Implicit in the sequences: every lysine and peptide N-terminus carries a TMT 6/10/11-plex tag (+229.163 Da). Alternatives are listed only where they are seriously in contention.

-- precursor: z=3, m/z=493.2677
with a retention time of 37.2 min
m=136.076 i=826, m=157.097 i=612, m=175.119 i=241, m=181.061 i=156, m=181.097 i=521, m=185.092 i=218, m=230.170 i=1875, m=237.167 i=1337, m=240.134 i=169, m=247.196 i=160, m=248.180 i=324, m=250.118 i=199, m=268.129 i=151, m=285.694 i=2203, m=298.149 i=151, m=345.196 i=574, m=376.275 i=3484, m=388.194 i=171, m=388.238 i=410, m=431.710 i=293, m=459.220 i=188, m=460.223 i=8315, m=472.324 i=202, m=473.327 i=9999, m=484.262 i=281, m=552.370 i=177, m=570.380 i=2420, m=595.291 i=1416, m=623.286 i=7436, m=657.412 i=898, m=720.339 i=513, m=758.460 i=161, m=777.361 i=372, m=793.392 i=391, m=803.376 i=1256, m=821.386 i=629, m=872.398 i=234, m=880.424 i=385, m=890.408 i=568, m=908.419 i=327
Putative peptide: DDYPTSPPK
Chance of being right: 0.99
Alternatives: none
Calculated mass: 1476.7866 Da
Intensity explained: 92%
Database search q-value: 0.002
From protein: Dorsal interacting protein 4 (lwr, Q7KNM2)
Protein positions: 66-74
Protein's organism: Drosophila melanogaster
Precursor neutral mass: 1476.781 Da
Order taken from the database: none
Fragment assignments:
  136.076 Y immonium
  157.097 int. SP-CO
  185.092 int. SP
  230.170 cleaved tag
  237.167 y(2)^2
  285.694 y(3)^2
  345.196 b(1)
  376.275 y(1)
  460.223 b(2)
  473.327 y(2)
  552.370 y(3)-H2O
  570.380 y(3)
  595.291 a(3)
  623.286 b(3)
  657.412 y(4)
  720.339 b(4)
  758.460 y(5)
  793.392 a(5)
  803.376 b(5)-H2O
  821.386 b(5)
  880.424 a(6)
  890.408 b(6)-H2O
  908.419 b(6)

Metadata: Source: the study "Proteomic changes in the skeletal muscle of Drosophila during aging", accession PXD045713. The sample derives from Drosophila melanogaster. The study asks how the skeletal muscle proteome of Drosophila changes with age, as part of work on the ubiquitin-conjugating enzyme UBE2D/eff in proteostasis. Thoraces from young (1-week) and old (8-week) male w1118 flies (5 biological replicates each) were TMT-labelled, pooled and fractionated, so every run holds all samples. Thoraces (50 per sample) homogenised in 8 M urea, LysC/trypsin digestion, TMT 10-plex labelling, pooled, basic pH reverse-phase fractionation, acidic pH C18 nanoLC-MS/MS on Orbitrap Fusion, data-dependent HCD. Experimental condition: run type: fraction series; strain: w1118; material: thorax (skeletal muscle), male; mixed conditions: age 1 week and 8 weeks; fraction: 3. Protease: trypsin. Data were collected with HCD fragmentation on Orbitrap Fusion.